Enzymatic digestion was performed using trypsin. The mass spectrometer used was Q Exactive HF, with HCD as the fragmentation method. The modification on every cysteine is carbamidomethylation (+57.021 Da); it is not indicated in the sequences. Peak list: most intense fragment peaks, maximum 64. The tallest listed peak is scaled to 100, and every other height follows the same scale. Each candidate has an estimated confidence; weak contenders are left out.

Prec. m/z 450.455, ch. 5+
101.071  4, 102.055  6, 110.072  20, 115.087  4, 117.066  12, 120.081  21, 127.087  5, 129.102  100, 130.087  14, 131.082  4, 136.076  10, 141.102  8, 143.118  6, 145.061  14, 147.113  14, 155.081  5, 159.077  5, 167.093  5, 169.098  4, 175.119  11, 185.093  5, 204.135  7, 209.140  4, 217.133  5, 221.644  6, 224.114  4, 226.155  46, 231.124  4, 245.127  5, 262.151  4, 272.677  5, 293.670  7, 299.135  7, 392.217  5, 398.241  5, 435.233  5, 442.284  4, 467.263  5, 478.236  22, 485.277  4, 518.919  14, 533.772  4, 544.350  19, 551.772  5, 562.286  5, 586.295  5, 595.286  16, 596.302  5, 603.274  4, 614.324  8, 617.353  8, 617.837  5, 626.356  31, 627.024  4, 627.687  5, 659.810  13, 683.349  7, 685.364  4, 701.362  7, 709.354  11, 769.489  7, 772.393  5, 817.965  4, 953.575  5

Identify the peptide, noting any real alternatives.
SGPKPFSAPKPGGSPSPKPATKK (0.99)

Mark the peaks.
a2 at 117.066; F immonium at 120.081; y1-H2O at 129.102; y1-NH3 at 130.087; b2 at 145.061; y1 at 147.113; y5++ at 272.677; internal-PGGS at 299.135; internal-KPAT at 398.241; b9++ at 435.233; b5 at 467.263; y5 at 544.350; b13-NH3++ at 596.302; b6 at 614.324; y13-H2O++ at 617.353; y13-NH3++ at 617.837; y13++ at 626.356; y19+++ at 627.024; b7-H2O at 683.349; b7 at 701.362; y7 at 769.489; b8 at 772.393; y17++ at 817.965; y9 at 953.575

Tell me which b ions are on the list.
b2, b5, b6, b7, b8 and b9.

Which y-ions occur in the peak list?
y1, y5, y7, y9, y13, y17 and y19.